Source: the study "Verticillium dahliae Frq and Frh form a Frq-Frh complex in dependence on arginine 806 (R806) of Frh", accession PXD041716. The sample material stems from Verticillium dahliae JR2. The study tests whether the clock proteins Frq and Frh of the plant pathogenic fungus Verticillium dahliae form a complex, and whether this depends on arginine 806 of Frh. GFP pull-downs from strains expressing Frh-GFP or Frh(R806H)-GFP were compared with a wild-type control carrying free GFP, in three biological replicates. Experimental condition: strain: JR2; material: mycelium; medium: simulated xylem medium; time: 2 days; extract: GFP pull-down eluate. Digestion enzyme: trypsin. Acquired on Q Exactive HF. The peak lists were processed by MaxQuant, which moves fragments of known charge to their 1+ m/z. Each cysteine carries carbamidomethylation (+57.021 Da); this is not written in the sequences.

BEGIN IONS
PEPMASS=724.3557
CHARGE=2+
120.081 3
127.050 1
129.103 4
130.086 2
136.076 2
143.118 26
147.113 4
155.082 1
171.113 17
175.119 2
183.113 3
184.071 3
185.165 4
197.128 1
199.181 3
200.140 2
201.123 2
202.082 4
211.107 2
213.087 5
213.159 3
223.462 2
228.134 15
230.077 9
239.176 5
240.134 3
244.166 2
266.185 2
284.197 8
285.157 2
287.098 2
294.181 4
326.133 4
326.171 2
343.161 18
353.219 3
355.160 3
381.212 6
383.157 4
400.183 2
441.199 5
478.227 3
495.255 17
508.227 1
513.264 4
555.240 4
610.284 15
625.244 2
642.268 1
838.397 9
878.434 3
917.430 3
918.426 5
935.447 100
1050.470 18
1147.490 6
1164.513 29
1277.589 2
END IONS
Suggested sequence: GLINDPDIDNSFK - high, 99%
Calculated monoisotopic mass: 1446.6991 Da | Protein: Phospho-2-dehydro-3-deoxyheptonate aldolase (BJF96_g4741, A0A2J8FQD2) | Order not fixed by the main ion series: G1-L2, D7-I8
Assignments: {"y8": 935.447, "y10": 1164.513, "a2": 143.118, "internal IND": 343.161, "y9": 1050.470, "b2": 171.113, "y4": 495.255, "internal IN": 228.134, "y5": 610.284, "internal ND": 230.077, "y7": 838.397, "b3": 284.197, "y3": 381.212, "y10-NH3": 1147.490, "y8-NH3": 918.426, "internal DP": 213.087, "internal DPDI": 441.199, "y2": 294.181, "y1": 147.113, "b5": 513.264, "internal NS": 202.082, "internal PDIDN": 555.240, "y1-H2O": 129.103, "y8-H2O": 917.430, "immonium F": 120.081, "y4-NH3": 478.227, "internal NS-H2O": 184.071, "y11": 1277.589, "internal IN-CO": 200.140, "y1-NH3": 130.086, "b3-H2O": 266.185, "internal PDI": 326.171, "internal PDIDNS": 642.268}